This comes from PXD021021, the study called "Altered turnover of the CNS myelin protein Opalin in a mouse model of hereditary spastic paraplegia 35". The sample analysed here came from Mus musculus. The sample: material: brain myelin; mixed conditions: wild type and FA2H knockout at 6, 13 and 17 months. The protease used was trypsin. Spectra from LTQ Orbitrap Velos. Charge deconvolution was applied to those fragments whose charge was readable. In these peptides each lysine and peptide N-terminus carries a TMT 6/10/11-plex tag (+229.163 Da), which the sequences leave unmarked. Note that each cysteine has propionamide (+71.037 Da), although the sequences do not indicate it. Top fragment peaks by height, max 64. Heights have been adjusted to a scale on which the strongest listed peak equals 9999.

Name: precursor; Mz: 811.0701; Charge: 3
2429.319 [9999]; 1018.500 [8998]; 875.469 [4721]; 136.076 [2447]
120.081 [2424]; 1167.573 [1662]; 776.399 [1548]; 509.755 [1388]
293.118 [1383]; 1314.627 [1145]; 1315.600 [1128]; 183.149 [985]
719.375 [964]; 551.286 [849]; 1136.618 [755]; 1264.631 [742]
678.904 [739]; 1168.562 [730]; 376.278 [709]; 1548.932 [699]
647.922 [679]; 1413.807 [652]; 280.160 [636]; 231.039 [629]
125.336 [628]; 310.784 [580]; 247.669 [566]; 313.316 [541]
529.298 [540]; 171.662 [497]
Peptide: FCPAGVYEFVPLEQGDGFR
Certainty: 0.90
Modifications: only the fixed ones
Chemical formula: C110[13C]4H164N25[15N]O31S
Calculated monoisotopic mass: 2430.1881 Da
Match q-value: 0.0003
Protein match: Electron transfer flavoprotein-ubiquinone oxidoreductase, mitochondrial (Etfdh, Q921G7)
Protein positions: 559-577
Organism: Mus musculus
Measured neutral mass: 2430.188 Da
Stretches of unproven order: F1-C2, P3-A4, Y7-E8, P11-R19
Annotated peaks: 120.081: imm. F, 136.076: imm. Y, 509.755: y9++, 551.286: b2, 719.375: b4, 776.399: b5, 875.469: b6, 1018.500: y9, 1167.573: b8, 1264.631: y11, 1314.627: b9